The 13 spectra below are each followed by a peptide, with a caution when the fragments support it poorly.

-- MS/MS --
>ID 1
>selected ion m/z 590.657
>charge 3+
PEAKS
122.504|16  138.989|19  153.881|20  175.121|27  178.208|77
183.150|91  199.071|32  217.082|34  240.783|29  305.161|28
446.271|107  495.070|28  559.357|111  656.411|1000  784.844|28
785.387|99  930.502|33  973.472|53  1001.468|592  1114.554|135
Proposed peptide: LREWAESELPLASIR (confidence 90%)
Fragment matches: 175.121 (y1); 199.071 (int ES-H2O); 217.082 (int ES); 446.271 (y4); 559.357 (y5); 656.411 (y6); 785.387 (b6); 973.472 (a8); 1001.468 (b8); 1114.554 (b9)

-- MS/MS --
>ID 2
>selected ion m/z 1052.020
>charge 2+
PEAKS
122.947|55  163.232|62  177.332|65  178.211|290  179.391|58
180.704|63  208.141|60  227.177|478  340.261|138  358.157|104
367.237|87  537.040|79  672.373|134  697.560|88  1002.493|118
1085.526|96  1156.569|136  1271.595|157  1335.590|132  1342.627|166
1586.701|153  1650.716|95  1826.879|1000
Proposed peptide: LIILDEADAM[Oxidation]TNDAQNALR (confidence 90%)
Fragment matches: 227.177 (b2); 340.261 (b3); 672.373 (y6); 1002.493 (y9); 1156.569 (y11-CH4SO); 1271.595 (y12-CH4SO); 1335.590 (y12); 1342.627 (y13-CH4SO); 1586.701 (y15-CH4SO); 1650.716 (y15)

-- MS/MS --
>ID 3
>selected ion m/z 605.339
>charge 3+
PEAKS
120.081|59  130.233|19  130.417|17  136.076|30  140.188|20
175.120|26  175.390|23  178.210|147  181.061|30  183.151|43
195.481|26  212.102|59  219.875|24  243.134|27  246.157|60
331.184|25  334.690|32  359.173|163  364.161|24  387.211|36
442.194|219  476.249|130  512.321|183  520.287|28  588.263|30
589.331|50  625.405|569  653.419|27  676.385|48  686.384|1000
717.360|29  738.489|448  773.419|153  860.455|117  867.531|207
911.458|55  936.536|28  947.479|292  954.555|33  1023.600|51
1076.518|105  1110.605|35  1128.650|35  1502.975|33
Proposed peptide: RILEILESSSPLTEAR (confidence 99%)
Fragment matches: 175.120 (y1); 243.134 (int LE); 246.157 (y2); 334.690 (y6-H2O++); 387.211 (y7++); 476.249 (y4); 512.321 (b4); 589.331 (y5); 625.405 (b5); 686.384 (y6); 738.489 (b6); 773.419 (y7); 860.455 (y8); 867.531 (b7); 947.479 (y9); 954.555 (b8); 1076.518 (y10)

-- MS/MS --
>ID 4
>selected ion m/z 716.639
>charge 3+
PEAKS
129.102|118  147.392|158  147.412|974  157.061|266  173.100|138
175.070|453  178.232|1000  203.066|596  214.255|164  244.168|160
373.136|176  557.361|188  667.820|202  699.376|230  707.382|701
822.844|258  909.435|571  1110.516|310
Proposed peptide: SDTSLEEEM[Oxidation]NSSDSGYRPK (confidence 90%)
Fragment matches: 129.102 (y1-H2O); 175.070 (a2); 203.066 (b2); 244.168 (y2); 373.136 (b4-H2O); 707.382 (y6); 822.844 (y14++); 909.435 (y8); 1110.516 (y10)

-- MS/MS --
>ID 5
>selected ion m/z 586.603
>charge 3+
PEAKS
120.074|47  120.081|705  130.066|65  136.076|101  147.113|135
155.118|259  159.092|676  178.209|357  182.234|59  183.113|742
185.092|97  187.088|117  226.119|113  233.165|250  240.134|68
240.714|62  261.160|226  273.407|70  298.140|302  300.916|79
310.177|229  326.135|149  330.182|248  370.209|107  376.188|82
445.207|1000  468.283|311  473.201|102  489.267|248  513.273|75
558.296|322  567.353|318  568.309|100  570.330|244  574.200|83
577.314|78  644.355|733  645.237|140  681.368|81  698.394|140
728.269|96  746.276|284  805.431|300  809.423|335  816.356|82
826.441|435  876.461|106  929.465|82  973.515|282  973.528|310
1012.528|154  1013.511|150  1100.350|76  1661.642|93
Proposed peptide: DPSC[Carbamidomethyl]NATWQQLFYK (confidence 99%)
Fragment matches: 120.081 (immonium F); 136.076 (immonium Y); 147.113 (y1); 159.092 (immonium W); 185.092 (a2); 310.177 (y2); 370.209 (int QQL); 570.330 (y4); 574.200 (b5); 645.237 (b6); 681.368 (y5-NH3); 698.394 (y5); 728.269 (b7-H2O); 746.276 (b7); 809.423 (y6-NH3); 826.441 (y6); 1012.528 (y7)

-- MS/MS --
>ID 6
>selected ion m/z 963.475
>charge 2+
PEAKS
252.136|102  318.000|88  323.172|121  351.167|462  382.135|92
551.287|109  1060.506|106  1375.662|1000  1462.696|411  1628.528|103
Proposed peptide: [Gln->pyro-Glu]-QPAALSPAFSALLDEC[Carbamidomethyl]PR (confidence 60%); or something else (confidence 40%)
Fragment matches: 252.136 (a3); 323.172 (a4); 351.167 (b4); 551.287 (b6); 1060.506 (y9); 1375.662 (y12); 1462.696 (y13)

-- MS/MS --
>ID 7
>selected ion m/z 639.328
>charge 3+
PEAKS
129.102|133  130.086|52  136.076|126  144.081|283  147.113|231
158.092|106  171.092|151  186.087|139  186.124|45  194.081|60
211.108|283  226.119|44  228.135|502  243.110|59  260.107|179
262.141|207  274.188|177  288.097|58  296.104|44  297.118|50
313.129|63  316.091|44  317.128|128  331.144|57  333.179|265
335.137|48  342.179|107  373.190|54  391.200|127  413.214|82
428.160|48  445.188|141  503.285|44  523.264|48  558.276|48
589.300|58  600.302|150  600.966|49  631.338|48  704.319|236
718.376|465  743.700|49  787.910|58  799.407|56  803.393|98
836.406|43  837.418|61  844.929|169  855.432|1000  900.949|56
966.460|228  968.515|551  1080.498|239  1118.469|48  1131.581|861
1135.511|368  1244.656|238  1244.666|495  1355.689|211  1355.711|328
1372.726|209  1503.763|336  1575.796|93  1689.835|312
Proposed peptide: VQNAMQLYIHSQAVADK (confidence 99%)
Fragment matches: 129.102 (y1-H2O); 130.086 (y1-NH3); 136.076 (immonium Y); 147.113 (y1); 158.092 (int NA-CO); 186.087 (int NA); 211.108 (b2-NH3); 228.135 (b2); 243.110 (int QN); 260.107 (int MQ); 262.141 (y2); 317.128 (int NAM); 331.144 (int AMQ); 333.179 (y3); 342.179 (b3); 373.190 (int MQL); 413.214 (b4); 445.188 (int QNAM); 503.285 (y5); 631.338 (y6); 718.376 (y7); 787.910 (y14++); 836.406 (y15-NH3++); 837.418 (y8-H2O); 844.929 (y15++); 855.432 (y8); 968.515 (y9); 1131.581 (y10); 1244.666 (y11); 1355.689 (y12-NH3); 1372.726 (y12); 1503.763 (y13)

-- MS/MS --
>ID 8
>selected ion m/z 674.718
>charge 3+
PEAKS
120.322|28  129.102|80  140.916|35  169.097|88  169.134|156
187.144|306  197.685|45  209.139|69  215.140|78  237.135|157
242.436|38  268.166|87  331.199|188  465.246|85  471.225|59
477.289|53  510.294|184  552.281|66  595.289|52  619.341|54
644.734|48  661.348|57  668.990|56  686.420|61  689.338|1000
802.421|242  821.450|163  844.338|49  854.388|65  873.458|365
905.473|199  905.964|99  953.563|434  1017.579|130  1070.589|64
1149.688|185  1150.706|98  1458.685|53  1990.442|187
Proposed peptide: HVIDSHIAPVPAVLEIPSK (confidence 99%)
Fragment matches: 129.102 (y1-H2O); 169.097 (int AP); 209.139 (a2); 237.135 (b2); 268.166 (int APV); 331.199 (y3); 465.246 (b4); 477.289 (y9++); 510.294 (int PAVLE); 552.281 (b5); 619.341 (b12++); 661.348 (a6); 689.338 (b6); 802.421 (b7); 873.458 (b8); 953.563 (y9); 1149.688 (y11)

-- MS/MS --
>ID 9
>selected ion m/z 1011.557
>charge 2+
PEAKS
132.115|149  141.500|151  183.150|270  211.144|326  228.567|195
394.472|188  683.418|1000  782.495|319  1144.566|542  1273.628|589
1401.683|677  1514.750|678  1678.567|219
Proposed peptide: ALLPLLQESC[Carbamidomethyl]DVPLLGGAR (confidence 90%)
Fragment matches: 183.150 (int LP-CO); 211.144 (int LP); 683.418 (y7); 782.495 (y8); 1144.566 (y11); 1273.628 (y12); 1401.683 (y13); 1514.750 (y14)

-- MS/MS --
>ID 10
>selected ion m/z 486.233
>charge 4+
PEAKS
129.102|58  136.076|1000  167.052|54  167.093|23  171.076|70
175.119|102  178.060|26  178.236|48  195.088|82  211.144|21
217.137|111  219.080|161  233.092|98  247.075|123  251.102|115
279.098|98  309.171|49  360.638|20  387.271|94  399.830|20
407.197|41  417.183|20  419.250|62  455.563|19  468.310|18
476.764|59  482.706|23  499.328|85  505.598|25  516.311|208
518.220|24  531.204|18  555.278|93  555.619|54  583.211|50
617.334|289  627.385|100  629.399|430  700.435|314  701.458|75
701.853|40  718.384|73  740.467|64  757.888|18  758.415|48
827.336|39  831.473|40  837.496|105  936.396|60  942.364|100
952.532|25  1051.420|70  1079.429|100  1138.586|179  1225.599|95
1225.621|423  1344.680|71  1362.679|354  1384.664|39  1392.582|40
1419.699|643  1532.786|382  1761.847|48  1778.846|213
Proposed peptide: YDMLGHSGEDHALELVR (confidence 99%)
Fragment matches: 136.076 (immonium Y); 167.093 (int GH-CO); 175.119 (y1); 195.088 (int GH); 219.080 (int DM-CO); 247.075 (int DM); 251.102 (a2); 279.098 (b2); 387.271 (y3); 417.183 (int DMLG); 419.250 (y7++); 476.764 (y8++); 516.311 (y4); 555.278 (y15+++); 629.399 (y5); 700.435 (y6); 757.888 (y14-H2O++); 837.496 (y7); 952.532 (y8); 1138.586 (y10); 1225.621 (y11); 1344.680 (y12-H2O); 1362.679 (y12); 1419.699 (y13); 1532.786 (y14); 1778.846 (y16)

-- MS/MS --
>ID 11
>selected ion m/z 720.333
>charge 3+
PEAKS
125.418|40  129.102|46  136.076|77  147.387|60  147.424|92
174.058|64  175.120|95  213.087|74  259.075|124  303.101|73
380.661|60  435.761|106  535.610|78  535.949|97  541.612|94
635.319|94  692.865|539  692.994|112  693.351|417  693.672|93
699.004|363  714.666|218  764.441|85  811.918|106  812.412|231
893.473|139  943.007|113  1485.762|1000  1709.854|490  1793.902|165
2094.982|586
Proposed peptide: [Acetyl]-MEM[Oxidation]SHTGGAEAESLLRPER (confidence 85%); or something else (confidence 15%)
Fragment matches: 174.058 (b1); 175.120 (y1); 303.101 (b2); 435.761 (y7++); 692.865 (y13++); 699.004 (precursor-CH4SO+++); 811.918 (y15++); 1485.762 (y14); 1709.854 (y16)

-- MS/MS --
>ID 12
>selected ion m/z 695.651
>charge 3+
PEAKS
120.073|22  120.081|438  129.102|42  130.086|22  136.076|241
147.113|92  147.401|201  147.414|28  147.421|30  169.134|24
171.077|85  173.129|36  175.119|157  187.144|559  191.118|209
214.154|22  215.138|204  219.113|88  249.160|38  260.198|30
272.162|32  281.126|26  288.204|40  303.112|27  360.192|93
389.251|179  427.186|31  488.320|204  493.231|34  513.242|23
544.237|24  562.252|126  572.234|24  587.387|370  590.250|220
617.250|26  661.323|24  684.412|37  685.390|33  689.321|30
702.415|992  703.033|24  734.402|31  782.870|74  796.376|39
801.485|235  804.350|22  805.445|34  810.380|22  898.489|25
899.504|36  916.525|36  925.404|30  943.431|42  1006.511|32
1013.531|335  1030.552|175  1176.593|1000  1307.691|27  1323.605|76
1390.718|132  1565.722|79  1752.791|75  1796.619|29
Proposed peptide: FANGMLQDQHFDEEYIK (confidence 99%)
Fragment matches: 120.081 (immonium F); 129.102 (y1-H2O); 130.086 (y1-NH3); 136.076 (immonium Y); 147.113 (y1); 191.118 (a2); 219.113 (b2); 260.198 (y2); 782.870 (y12++); 796.376 (y6); 925.404 (y15-NH3++); 943.431 (y7); 1323.605 (y10); 1752.791 (y14)

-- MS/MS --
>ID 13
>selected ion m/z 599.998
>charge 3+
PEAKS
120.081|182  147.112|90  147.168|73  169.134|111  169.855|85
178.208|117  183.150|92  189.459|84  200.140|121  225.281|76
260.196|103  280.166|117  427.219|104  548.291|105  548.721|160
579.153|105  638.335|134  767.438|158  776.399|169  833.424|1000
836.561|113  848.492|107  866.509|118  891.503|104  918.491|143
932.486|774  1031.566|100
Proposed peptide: QVPISEIVVGDIC[Carbamidomethyl]QIK (confidence 90%)
Fragment matches: 147.112 (y1); 200.140 (a2); 260.196 (y2); 427.219 (int PISE); 548.291 (y4); 767.438 (b7); 776.399 (y6); 833.424 (y7); 848.492 (b8-H2O); 866.509 (b8); 932.486 (y8); 1031.566 (y9)

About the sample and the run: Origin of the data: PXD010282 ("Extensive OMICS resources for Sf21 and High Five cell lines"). The study's record names Spodoptera frugiperda and Trichoplusia ni. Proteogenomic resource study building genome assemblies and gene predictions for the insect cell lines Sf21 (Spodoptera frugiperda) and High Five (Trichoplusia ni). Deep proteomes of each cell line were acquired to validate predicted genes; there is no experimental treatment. The protease used was trypsin. Peaks come from MaxQuant's processed lists, in which most multiply charged fragments are given as 1+.